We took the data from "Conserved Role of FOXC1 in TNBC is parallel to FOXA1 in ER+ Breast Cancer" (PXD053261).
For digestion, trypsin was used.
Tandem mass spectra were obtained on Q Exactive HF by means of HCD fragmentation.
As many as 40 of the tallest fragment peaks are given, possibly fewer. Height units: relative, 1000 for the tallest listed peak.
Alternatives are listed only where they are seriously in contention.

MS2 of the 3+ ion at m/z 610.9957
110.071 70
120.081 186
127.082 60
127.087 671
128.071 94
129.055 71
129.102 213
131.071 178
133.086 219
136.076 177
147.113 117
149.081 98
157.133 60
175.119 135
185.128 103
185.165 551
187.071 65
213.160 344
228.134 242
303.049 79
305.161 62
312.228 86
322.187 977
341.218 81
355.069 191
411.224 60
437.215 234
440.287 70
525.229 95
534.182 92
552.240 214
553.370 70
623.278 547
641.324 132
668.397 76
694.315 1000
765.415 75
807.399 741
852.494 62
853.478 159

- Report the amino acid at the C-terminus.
  R (arginine).

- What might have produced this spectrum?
  VILEIDNARLAADDFR, 0.99

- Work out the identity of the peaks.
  {"immonium F": 120.081, "int. LA-CO": 157.133, "y1": 175.119, "int. LA": 185.128, "a2": 185.165, "int. AD": 187.071, "b2": 213.160, "y2-NH3": 305.161, "y2": 322.187, "y3": 437.215, "y4": 552.240, "y5": 623.278, "y6": 694.315, "y7": 807.399}